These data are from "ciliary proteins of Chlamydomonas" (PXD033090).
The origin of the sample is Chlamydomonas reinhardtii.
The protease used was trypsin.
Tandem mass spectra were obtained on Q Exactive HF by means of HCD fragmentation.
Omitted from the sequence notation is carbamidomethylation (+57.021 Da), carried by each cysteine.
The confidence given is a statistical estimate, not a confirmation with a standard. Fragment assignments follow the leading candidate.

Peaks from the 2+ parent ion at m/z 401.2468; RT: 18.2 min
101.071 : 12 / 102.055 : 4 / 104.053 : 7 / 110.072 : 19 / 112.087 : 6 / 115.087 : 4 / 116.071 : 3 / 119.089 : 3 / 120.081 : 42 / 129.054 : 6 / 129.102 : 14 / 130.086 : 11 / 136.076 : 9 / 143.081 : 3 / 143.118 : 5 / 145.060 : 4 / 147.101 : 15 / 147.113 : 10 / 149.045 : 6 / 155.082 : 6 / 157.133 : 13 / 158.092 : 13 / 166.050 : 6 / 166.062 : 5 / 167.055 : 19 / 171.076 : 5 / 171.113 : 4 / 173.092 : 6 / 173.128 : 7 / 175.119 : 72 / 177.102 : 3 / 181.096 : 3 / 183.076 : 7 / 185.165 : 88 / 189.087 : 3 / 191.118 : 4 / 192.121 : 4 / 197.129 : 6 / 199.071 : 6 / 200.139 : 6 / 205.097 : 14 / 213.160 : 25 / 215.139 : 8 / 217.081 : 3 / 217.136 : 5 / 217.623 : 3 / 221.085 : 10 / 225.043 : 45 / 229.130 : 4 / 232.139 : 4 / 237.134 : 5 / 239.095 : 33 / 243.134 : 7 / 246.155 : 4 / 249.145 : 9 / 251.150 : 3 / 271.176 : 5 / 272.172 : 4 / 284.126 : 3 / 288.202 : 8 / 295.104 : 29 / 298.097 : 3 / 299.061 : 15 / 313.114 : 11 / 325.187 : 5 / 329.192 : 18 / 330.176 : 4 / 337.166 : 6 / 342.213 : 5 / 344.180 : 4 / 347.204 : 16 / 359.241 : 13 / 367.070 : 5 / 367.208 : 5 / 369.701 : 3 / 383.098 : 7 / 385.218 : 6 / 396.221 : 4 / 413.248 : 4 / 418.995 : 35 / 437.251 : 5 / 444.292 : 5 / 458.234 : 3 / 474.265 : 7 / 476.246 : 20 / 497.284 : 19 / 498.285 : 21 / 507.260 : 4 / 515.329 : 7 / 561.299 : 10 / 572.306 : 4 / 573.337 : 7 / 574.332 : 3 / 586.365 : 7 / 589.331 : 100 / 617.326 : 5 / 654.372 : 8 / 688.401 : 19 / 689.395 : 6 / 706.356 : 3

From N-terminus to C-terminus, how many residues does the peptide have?
7 amino acid residues.

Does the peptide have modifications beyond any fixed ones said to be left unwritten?
Modifications to report: none.

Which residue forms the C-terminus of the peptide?
R, that is, arginine.

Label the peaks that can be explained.
175.12: y1; 246.16: y2; 347.20: y3; 476.25: y4; 589.33: y5; 688.40: y6; 213.16: b2; 158.09: y1-NH3; 229.13: y2-NH3; 329.19: y3-H2O; 330.18: y3-NH3; 458.23: y4-H2O; 572.31: y5-NH3; 185.17: a2; 344.18: int LET; 102.06: imm E; 112.09: imm R-NH3

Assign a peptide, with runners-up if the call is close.
1. IVLETAR, probability 0.99

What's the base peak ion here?
m/z 589.331: y5, the last 5 residues (LETAR), charge 1+.

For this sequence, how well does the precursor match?
With a calculated m/z of 401.2451, the error comes to +4.3 ppm.

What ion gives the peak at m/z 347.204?
m/z 347.204 is labelled y3, which refers to the last 3 residues (TAR), charge 1+.